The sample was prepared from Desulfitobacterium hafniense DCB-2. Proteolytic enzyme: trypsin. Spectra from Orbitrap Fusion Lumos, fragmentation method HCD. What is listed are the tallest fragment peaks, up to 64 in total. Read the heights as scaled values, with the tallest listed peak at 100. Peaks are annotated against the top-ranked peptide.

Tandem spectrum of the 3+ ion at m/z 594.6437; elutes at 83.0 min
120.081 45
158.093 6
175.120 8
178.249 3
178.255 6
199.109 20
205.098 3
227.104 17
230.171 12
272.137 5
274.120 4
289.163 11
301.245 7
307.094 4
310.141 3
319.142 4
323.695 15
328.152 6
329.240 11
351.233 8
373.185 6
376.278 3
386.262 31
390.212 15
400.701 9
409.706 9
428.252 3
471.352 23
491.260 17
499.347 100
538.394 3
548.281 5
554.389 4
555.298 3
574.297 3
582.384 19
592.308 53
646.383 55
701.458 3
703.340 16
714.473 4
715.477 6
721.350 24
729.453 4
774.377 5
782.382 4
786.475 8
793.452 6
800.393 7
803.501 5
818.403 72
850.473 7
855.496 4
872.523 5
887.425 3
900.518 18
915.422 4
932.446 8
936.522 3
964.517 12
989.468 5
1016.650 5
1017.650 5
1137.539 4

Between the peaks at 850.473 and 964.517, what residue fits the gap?
The gap amounts to 114.044; the matching residue is asparagine (N) at residue mass 114.043.

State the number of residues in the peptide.
15 residues long.

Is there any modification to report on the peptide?
Yes. On the peptide: a TMT 6/10/11-plex tag on the N-terminus and oxidation on M4.

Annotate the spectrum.
immonium F 120.081, y1-NH3+ 158.093, y1+ 175.120, PE-CO internal 199.109, FG internal 205.098, PE internal 227.104, whole tag 230.171, y3-NH3+ 272.137, y3+ 289.163, a1+ 301.245, PET-H2O internal 310.141, FGN internal 319.142, PET internal 328.152, b1+ 329.240, y4-NH3+ 373.185, b2+ 386.262, y4+ 390.212, y8-H2O++ 400.701, y8++ 409.706, a3+ 471.352, y5+ 491.260, b3+ 499.347, y6-H2O+ 574.297, b4-CH4SO+ 582.384, y6+ 592.308, b4+ 646.383, y7-H2O+ 703.340, y7+ 721.350, b5-CH4SO+ 729.453, b6-CH4SO+ 786.475, b5+ 793.452, y8-H2O+ 800.393, y8+ 818.403, b6+ 850.473, b7-CH4SO+ 900.518, y9-NH3+ 915.422, y9+ 932.446, a7+ 936.522, b7+ 964.517, y10+ 989.468

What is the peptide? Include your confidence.
1. (tmt)-VGIM(ox)FGNPETTTGGR: confident, 99%

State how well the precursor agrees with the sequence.
+6.3 ppm, based on a calculated m/z of 594.6400.

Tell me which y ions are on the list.
y1, y3, y4, y5, y6, y7, y8, y9 and y10.

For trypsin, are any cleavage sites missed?
There are none.

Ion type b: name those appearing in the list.
b1, b2, b3, b4, b5, b6 and b7.